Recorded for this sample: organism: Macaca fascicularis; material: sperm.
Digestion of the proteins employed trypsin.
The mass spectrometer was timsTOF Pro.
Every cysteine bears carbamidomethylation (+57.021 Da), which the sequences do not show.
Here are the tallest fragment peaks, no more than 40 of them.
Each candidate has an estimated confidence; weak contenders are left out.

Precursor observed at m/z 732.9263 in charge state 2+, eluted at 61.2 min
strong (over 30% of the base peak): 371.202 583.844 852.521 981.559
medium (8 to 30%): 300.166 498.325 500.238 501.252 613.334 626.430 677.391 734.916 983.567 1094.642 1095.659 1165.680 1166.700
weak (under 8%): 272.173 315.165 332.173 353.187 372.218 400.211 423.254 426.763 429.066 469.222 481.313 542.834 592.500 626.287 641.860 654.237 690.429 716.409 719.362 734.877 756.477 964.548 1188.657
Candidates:
  LWALEPEKPLLR - 90%
Mods: none
Calculated mass: 1463.8500 Da
Bonds covered: 5 of 11
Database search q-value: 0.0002
Measured neutral mass: 1463.838 Da
Specificity: one end was not made by the enzyme
Peaks accounted for:
y7 852.521
b3 371.202
y8 981.559
y5 626.430
b2 300.166
y10 1165.680
b5 613.334
y9 1094.642
y7(2+) 426.763
internal-LEPE 469.222
a2 272.173
y4-NH3 481.313